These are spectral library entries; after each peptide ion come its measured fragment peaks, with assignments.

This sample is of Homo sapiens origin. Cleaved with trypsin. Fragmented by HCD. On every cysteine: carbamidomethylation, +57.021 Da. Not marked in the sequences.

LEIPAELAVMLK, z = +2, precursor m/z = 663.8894
> 101.071(10)
> 102.055(5) imm E
> 104.053(9) imm M
> 110.071(10)
> 120.081(44)
> 129.102(15) y1-H2O+
> 130.086(7) y1-NH3+
> 136.075(18)
> 141.102(6) int. PA-CO
> 147.112(16) y1+
> 159.091(7)
> 169.097(6) int. PA
> 169.133(8)
> 171.090(5)
> 173.127(7)
> 175.119(11)
> 185.164(9)
> 197.128(7)
> 199.180(7)
> 201.123(9)
> 212.102(11)
> 215.138(36) a2+
> 226.119(3)
> 233.164(6)
> 243.133(100) b2+
> 298.138(7) int. PAE
> 301.186(25)
> 325.184(6)
> 411.222(6) int. EIPA
> 482.260(12) int. PAELA
> 486.282(38) y9++
> 561.337(3) y5+
> 581.331(10) int. PAELAV
> 712.366(10)
> 803.455(7) y7+
> 809.441(9)
> 874.493(7) y8+
> 971.559(47) y9+
> 1076.543(6)
> 1084.615(6)
Conf.: confident

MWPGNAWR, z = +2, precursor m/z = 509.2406
> 110.072(2)
> 120.082(5)
> 129.066(1)
> 129.103(5)
> 130.066(1)
> 130.087(1)
> 131.119(3)
> 147.113(6)
> 157.134(5)
> 159.059(7)
> 159.092(10) imm W
> 175.120(4) y1+
> 185.129(2)
> 187.087(8)
> 216.099(5)
> 242.150(4)
> 245.111(5)
> 269.124(2) int. PGN
> 284.172(2)
> 290.133(38) a2+
> 317.219(4)
> 318.128(8) b2+
> 330.953(8)
> 346.931(7)
> 350.681(21) y6++
> 364.939(8)
> 430.305(5)
> 430.934(5)
> 448.944(15)
> 528.238(2)
> 543.388(3)
> 546.278(4) y4+
> 603.300(12) y5+
> 640.333(2)
> 683.324(3) y6-NH3+
> 690.457(3)
> 700.354(100) y6+
> 804.495(6)
> 883.449(3)
> 884.439(1)
Conf.: probable

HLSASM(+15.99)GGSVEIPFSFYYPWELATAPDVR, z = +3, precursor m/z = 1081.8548
> 175.119(5) y1+
> 245.128(6) int. PF
> 256.144(5) int. PW-CO
> 274.187(40) y2+
> 284.139(12) int. PW
> 314.149(18) int. PFS-H2O
> 332.160(8) int. PFS
> 413.181(15) int. PWE
> 461.217(7)
> 479.226(5) int. PFSF
> 486.266(24) y4+
> 557.302(18) y5+
> 627.825(7) y11++
> 642.302(5)
> 658.348(18) y6+
> 709.375(4)
> 729.386(29) y7+
> 805.353(12) int. PFSFYY
> 826.355(4) b9-H2O+
> 842.471(20) y8+
> 925.414(5) b10-H2O+
> 943.435(5) b10+
> 971.508(12) y9+
> 1009.459(5)
> 1063.957(4)
> 1072.471(29) b11+
> 1074.446(5)
> 1121.563(18)
> 1157.573(14) y10+
> 1185.557(86) b12+
> 1187.545(6)
> 1228.576(6)
> 1254.644(100) y11+
> 1415.688(5)
> 1417.695(23) y12+
> 1580.756(13) y13+
> 1814.865(6) y15+
> 1826.819(5) b17+
> 1989.878(6) b18+
> 1990.917(7)
Conf.: confident

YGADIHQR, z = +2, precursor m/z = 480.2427
> 110.073(5) imm H
> 119.050(4)
> 136.077(100) imm Y
> 148.077(6)
> 175.120(17) y1+
> 193.099(13) a2+
> 204.067(1)
> 220.624(7)
> 221.094(47) b2+
> 244.094(5) int. GAD
> 266.127(2) int. HQ
> 277.166(13) y4++
> 286.153(2) y2-NH3+
> 292.132(9) b3+
> 303.152(2)
> 303.180(27) y2+
> 329.185(3)
> 334.679(14) y5++
> 370.199(21) y6++
> 390.197(3) y7-NH3++
> 398.710(53) y7++
> 407.159(18) b4+
> 415.186(3)
> 423.213(3) y3-NH3+
> 440.240(52) y3+
> 454.976(3)
> 471.238(5) precursor-H2O++
> 471.731(12) precursor-NH3++
> 492.250(6)
> 494.241(4) int. DIHQ
> 536.299(3) y4-NH3+
> 553.325(44) y4+
> 622.294(1)
> 629.306(3) a6+
> 651.332(4) y5-NH3+
> 657.307(4) b6+
> 668.352(43) y5+
> 739.390(38) y6+
> 779.383(6) y7-NH3+
> 796.412(82) y7+
Conf.: confident